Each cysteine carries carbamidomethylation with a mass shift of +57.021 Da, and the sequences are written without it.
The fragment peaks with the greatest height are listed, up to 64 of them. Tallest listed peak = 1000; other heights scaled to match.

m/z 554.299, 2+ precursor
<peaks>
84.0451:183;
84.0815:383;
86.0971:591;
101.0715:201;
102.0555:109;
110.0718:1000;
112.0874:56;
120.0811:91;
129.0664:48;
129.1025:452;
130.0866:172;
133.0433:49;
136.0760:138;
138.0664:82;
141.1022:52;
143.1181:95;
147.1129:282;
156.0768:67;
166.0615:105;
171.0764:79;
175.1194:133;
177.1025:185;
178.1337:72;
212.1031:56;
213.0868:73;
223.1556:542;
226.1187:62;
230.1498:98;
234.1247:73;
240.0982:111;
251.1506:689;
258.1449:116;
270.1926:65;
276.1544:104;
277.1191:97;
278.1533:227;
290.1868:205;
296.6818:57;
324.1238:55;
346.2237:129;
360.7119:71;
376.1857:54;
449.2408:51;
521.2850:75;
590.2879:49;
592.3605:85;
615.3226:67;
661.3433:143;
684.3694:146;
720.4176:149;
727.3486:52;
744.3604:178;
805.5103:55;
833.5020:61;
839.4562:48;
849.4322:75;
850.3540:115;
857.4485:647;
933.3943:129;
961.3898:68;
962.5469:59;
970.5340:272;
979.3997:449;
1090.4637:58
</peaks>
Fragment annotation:
84.05  E-H2O immonium
86.10  L/I immonium
101.07  Q immonium
102.06  E immonium
110.07  H immonium
112.09  R-NH3 immonium
175.12  y1
212.10  internal-NP
223.16  a2
251.15  b2
346.22  b3-H2O
615.32  y5
744.36  y6
857.45  y7
970.53  y8
Best match: HLLEQTNPR (99%)
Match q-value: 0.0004
From protein: Methylthioribose-1-phosphate isomerase (Mri1, Q9CQT1)
Protein positions: 150-158
Taxon: Mus musculus
Precursor neutral mass: 1106.583 Da
Order taken from the database: Q5-P8

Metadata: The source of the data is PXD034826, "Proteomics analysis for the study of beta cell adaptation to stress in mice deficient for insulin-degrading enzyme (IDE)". The sample material stems from Mus musculus. Peptides were produced with trypsin as the protease. What were the spectra measured on? timsTOF. Where isotope peaks gave a fragment's charge, it was converted to its singly charged m/z.